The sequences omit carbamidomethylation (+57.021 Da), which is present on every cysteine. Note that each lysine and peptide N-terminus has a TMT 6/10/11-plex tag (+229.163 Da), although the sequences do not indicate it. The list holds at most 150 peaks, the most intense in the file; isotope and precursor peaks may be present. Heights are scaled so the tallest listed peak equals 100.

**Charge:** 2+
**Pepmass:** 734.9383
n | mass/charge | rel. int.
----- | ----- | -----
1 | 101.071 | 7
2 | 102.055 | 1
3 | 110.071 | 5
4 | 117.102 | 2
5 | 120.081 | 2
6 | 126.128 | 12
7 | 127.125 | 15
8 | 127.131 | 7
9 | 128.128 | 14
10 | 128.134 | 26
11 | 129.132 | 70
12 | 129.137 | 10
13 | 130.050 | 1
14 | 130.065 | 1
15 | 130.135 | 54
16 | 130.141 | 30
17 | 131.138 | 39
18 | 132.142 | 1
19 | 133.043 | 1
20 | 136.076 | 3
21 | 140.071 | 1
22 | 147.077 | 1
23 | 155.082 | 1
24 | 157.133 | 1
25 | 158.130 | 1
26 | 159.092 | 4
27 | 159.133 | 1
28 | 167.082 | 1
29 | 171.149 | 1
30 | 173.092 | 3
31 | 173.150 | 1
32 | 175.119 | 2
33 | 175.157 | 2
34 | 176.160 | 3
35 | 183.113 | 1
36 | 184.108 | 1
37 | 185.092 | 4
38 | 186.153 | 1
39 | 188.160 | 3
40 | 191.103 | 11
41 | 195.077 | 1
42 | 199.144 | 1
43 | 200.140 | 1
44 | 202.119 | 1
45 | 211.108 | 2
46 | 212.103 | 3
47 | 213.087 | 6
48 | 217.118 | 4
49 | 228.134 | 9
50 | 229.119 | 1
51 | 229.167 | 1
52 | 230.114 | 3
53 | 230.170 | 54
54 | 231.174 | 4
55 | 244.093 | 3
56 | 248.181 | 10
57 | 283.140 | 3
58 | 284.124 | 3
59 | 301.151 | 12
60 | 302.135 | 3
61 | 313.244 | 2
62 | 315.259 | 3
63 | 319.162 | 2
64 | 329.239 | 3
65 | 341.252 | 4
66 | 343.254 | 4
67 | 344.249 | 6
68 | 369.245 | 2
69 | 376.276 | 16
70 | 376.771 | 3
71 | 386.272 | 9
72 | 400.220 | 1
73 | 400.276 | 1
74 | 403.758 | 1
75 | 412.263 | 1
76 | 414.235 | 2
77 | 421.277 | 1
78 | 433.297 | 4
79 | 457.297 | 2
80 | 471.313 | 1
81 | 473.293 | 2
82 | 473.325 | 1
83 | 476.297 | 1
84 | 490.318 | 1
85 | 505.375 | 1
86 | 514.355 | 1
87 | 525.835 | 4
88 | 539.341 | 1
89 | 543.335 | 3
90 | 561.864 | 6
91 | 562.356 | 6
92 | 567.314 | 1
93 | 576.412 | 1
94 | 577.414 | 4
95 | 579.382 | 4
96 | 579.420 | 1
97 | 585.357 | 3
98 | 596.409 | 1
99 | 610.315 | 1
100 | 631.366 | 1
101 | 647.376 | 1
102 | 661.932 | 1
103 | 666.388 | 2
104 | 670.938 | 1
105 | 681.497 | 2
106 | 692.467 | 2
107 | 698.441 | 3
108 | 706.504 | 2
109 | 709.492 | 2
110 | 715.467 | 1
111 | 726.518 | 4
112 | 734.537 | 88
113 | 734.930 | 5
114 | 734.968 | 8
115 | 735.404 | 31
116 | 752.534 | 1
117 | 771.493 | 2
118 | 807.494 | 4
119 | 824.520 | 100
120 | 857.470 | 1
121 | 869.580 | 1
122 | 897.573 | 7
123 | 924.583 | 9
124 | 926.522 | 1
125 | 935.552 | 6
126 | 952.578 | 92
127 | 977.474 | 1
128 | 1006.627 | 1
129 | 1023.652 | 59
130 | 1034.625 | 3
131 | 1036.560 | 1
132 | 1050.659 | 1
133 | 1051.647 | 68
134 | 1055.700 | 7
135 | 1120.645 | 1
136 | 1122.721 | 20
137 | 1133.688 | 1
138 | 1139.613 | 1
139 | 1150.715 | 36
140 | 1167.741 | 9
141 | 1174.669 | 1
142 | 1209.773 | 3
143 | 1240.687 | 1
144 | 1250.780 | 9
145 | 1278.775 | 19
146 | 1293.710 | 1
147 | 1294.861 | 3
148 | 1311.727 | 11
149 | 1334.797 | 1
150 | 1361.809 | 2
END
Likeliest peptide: RPLIDQVVQTA
Confidence in the match: firm
Mods: only the fixed ones | Formula: C62[13C]4H114N17[15N]O19 | Calculated mass: 1467.8612 Da | Error: +0.6 ppm | Intensity explained: 70% | Backbone bonds with an ion: 8 of 10 | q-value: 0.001 | Protein match: Clathrin heavy chain 1 (CLTC, Q00610) | Stretches of unproven order: P2-L3, T10-A11
Matched peaks:
191.103  y(2)
319.162  y(3)
386.272  b(1)
596.409  b(3)
709.492  b(4)
824.520  b(5)
952.578  b(6)
1051.647  b(7)
1150.715  b(8)
1278.775  b(9)
173.092  y(2)-H2O
301.151  y(3)-H2O
302.135  y(3)-NH3
400.220  y(4)-H2O
579.382  b(3)-NH3
692.467  b(4)-NH3
807.494  b(5)-NH3
403.758  b(5)-H2O++
935.552  b(6)-NH3
1034.625  b(7)-NH3
1133.688  b(8)-NH3
1361.809  b(10)-H2O
681.497  a(4)
924.583  a(6)
1023.652  a(7)
1122.721  a(8)
1250.780  a(9)
171.149  internal VV-CO
199.144  internal VV
200.140  internal QV-CO
202.119  internal QT-CO
212.103  internal QT-H2O
228.134  internal QV
229.119  internal ID
230.114  internal QT
244.093  internal DQ
567.314  internal PLIDQ
101.071  imm(Q)
230.170  intact tag
126.128  tag reporter
127.125  tag reporter
127.131  tag reporter
128.128  tag reporter
128.134  tag reporter
129.132  tag reporter
129.137  tag reporter
130.135  tag reporter
130.141  tag reporter
131.138  tag reporter
132.142  tag reporter isotope
231.174  intact tag isotope

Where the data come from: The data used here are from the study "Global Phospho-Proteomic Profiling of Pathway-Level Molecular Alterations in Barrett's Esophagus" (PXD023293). Species: Homo sapiens. Conditions of this sample: material: esophageal biopsy; multiplexed: Barrett's esophagus, paired adjacent normal and non-Barrett's control biopsies. Enzyme: trypsin. The instrument used was Q Exactive HF-X. Fragments with a clear isotope pattern were recalculated as singly charged ions.